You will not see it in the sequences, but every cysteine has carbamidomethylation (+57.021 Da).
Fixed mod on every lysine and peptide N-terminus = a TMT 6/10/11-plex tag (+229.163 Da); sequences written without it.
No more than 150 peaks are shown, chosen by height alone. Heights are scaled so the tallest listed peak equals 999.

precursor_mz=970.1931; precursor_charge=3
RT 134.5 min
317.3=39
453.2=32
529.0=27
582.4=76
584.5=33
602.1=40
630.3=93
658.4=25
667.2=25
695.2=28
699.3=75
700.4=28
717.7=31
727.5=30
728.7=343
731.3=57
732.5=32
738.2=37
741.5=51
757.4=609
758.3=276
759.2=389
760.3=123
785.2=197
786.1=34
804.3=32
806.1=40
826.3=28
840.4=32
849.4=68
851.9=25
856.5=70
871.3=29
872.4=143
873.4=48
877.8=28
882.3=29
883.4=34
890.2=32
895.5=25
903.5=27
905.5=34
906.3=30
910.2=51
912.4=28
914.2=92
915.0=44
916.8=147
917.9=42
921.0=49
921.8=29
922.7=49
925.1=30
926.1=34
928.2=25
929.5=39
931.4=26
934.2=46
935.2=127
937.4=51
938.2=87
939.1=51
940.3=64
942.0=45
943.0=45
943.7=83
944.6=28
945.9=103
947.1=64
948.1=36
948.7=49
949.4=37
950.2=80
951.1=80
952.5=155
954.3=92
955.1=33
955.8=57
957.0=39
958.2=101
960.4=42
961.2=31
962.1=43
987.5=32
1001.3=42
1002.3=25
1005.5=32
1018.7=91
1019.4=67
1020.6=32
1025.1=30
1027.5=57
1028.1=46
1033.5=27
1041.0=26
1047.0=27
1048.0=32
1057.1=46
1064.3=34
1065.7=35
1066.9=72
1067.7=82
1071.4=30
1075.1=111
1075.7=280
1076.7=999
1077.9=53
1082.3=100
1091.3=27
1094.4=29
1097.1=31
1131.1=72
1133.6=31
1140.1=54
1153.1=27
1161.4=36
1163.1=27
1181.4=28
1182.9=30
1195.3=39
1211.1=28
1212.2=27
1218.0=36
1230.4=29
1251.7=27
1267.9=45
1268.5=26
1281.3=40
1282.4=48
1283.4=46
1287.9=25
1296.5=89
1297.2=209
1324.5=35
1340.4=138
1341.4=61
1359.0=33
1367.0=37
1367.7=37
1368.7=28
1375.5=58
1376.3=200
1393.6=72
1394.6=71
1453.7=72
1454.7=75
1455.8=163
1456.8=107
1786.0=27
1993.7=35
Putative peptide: SPSEEPPEEEIPKEDGILVLSR 0.99
Elemental formula: C122[13C]8H212N28[15N]2O44 | Calculated monoisotopic mass: 2907.5483 Da | Error: +3.2 ppm | Share of listed intensity explained: 47% | Bond coverage: 9 of 21 | Protein: Protein disulfide-isomerase A2 (PDIA2, Q13087) | Stretches of unproven order: P2-E4, P6-E8, P12-K13, G16-R22
Ion assignments: y7 at 757.4; y8 +D at 872.4; y11 +PKE at 1455.8; y11²⁺ at 728.7; y12²⁺ +I at 785.2; y14²⁺ +EE at 914.2; y17²⁺ +PPE at 1075.7; y18²⁺ +E at 1140.1; y21²⁺ +PSE at 1297.2; b4 at 630.3; b5 +E at 759.2; b8 +PPE at 1082.3; b10 +EE at 1340.4; b11 +I at 1453.7; b13²⁺ +PK at 954.3; b15²⁺ +ED at 1076.7; b7-H2O at 935.2; b15-H2O²⁺ at 1067.7; b13-NH3²⁺ or b13-H2O²⁺ at 945.9; y7 13C at 758.3; b5 13C at 760.3; y8 13C at 873.4; b10 13C at 1341.4; b11 13C at 1454.7; y11 13C at 1456.8

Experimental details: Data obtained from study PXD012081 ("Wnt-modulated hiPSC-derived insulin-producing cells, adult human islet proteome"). The origin of the sample is Homo sapiens. The study tests whether modulating Wnt signalling (WNT3A, WNT4, WNT5A, WNT5B, WNT5A plus WNT5B, or the tankyrase inhibitor G007-LK) helps hiPSC-derived stage 7 insulin-producing cells mature toward adult human islets. Cells from three hiPSC lines at stages S6, S7 day 7, S7 day 14 and Wnt-modulated S7 cells, together with pooled adult human islets, were compared by TMT 11-plex global proteomics. Each LC-MS run is one basic-pH fraction of a multiplexed pool, so each run holds all conditions. Sample details: run type: fraction series; material: hiPSC-derived pancreatic endocrine cells and adult pancreatic islets (mixed in TMT pool); extract: basic pH reversed-phase peptide fraction. The proteins were cleaved with trypsin. Instrument: Orbitrap Fusion; fragmentation: CID. Fragment masses are of low resolution, good to about 0.5 m/z.